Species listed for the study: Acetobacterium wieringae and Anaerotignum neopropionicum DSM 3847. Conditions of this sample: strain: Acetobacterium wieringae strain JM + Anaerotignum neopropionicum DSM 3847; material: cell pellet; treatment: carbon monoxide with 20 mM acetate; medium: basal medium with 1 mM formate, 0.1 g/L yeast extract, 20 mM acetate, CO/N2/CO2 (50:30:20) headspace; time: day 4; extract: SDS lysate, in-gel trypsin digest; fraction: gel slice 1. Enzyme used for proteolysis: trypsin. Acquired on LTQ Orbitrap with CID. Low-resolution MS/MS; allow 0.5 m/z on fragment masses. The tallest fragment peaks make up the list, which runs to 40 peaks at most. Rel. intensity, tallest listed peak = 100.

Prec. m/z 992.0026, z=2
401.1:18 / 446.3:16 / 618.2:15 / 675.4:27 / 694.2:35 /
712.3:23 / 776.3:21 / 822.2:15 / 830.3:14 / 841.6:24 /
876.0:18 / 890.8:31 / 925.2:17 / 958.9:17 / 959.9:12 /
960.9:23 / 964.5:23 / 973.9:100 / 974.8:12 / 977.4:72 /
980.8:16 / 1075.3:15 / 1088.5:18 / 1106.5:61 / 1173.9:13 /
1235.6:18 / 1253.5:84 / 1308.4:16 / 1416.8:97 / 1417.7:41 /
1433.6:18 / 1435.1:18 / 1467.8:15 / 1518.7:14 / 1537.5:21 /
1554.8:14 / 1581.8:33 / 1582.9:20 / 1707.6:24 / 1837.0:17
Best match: TITLSTLFESNTGGDGLEK, 99%
Formula: C85H139N21O33
Error: +3.1 ppm
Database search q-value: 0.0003
Order not shown by the fragments: T1-L4, T6-L7, G14-D15, G16-L17
Assignments:
446.3 → y4
618.2 → y6
675.4 → y7
776.3 → y8
890.8 → y9
977.4 → y10
1106.5 → y11
1253.5 → y12
1467.8 → y14
1554.8 → y15
1308.4 → b12
1707.6 → b17
1837.0 → b18
1088.5 → y11-18
1235.6 → y12-18
876.0 → y17-18^2
712.3 → b7-18
401.1 → a4
1537.5 → b15 or y15-17